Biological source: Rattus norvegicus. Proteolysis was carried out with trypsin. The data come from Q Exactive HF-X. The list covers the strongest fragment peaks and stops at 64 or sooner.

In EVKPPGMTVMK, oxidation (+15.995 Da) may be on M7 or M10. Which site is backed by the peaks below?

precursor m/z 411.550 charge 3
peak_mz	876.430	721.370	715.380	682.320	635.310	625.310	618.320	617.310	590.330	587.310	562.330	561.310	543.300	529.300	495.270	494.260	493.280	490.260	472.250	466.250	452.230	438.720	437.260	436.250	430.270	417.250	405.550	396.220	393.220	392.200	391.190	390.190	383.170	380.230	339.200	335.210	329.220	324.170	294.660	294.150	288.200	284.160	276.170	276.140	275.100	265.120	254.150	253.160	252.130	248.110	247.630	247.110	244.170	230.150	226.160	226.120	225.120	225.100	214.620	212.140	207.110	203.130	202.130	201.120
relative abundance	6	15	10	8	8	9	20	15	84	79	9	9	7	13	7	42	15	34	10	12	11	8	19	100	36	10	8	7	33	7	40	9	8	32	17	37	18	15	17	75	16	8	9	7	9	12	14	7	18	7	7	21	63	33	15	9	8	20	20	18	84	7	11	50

It sits on M10: EVKPPGMTVM(+15.99)K. Supporting ion data: y2 at 294.150 and y3 at 393.220. Fit: M10, not M7.

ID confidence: confident
Matched peaks: a2 201.12, y2-CH4SO 230.15, y2-H2O 276.14, y2 294.15, a3 329.22, b3-H2O 339.20, internal KPPG 380.23, y7 2+ 390.19, y3 393.22, precursor-H2O 3+ 405.55, b4-H2O 436.25, y8 2+ 438.72, y4 494.26, y10-H2O 2+ 543.30, y5-CH4SO 561.31, b6-H2O 590.33, y5 625.31, y6 682.32, y7-CH4SO 715.38, b7-H2O 721.37, y8 876.43